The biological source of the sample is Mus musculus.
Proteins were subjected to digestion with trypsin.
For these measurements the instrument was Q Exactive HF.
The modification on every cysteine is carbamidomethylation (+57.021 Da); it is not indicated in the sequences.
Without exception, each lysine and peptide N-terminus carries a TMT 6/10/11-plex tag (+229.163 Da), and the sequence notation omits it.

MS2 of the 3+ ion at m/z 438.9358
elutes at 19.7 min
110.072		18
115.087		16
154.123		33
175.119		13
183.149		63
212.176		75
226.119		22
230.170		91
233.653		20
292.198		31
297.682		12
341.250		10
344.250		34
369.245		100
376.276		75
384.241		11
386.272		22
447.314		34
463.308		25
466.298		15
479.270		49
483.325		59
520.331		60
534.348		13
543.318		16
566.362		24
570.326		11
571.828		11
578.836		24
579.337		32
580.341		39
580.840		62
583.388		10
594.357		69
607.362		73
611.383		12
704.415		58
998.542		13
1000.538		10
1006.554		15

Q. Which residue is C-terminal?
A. Lysine [K].

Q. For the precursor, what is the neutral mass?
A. It is 1313.786 Da, since (m/z − 1.00728) × 3 gives that value.

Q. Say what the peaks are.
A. [(376.276, "y1 +K"), (463.308, "y2 +S"), (520.331, "y3 +G"), (607.362, "y4 +S"), (704.415, "y5 +P"), (386.272, "b1 +R"), (483.325, "b2 +P"), (611.383, "b3 +Q"), (466.298, "b2-NH3"), (233.653, "b2-NH3(2+)"), (594.357, "b3-NH3"), (297.682, "b3-NH3(2+)"), (583.388, "a3"), (230.170, "intact tag")]

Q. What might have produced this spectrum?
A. RPQPSGSK
Estimated probability: 0.99
Other contenders: nothing close

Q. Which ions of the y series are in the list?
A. y1, y2, y3, y4 and y5.

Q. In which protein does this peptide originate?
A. Lon protease homolog, mitochondrial (Lonp1, Q8CGK3), residues 775 to 782.

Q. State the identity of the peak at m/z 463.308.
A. m/z 463.308 is assigned as y2, that is, the last 2 residues (SK), charge 1+.